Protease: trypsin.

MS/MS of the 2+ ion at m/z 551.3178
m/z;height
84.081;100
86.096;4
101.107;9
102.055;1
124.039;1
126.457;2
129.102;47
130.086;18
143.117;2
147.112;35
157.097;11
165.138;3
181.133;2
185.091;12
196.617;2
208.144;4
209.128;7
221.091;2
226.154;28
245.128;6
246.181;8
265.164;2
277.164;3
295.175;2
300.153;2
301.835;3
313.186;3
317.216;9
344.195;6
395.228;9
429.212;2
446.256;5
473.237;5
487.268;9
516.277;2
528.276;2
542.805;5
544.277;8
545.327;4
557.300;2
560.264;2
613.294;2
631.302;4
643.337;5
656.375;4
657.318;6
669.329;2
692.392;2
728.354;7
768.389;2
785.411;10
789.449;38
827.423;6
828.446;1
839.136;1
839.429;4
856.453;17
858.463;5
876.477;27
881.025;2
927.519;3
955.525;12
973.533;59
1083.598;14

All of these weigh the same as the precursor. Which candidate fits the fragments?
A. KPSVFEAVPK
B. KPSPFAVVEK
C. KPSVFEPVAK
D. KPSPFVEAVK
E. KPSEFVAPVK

KPSPFVEAVK, listed as D. Match counts for b and y ions: 10 for A, 12 for B, 11 for C, 18 for D and 11 for E.

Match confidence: 99%
Assignments:
84.08,imm K-NH3
101.11,a1
102.06,imm E
129.10,y1-H2O
130.09,y1-NH3
147.11,y1
157.10,int(PS-CO)
185.09,int(PS)
208.14,b2-H2O
209.13,b2-NH3
226.15,b2
245.13,int(PF)
246.18,y2
295.18,b3-H2O
300.15,int(VEA)
313.19,b3
317.22,y3
344.20,int(PFV)
395.23,y7++
429.21,int(PSPF)
446.26,y4
473.24,int(PFVE)
487.27,y9++
528.28,int(PSPFV)
542.81,prec-NH3++
544.28,int(PFVEA)
545.33,y5
557.30,b5
656.38,b6
657.32,int(PSPFVE)
692.39,y6
768.39,b7-NH3
785.41,b7
789.45,y7
839.43,b8-NH3
856.45,b8
858.46,y8-H2O
876.48,y8
955.53,b9
973.53,y9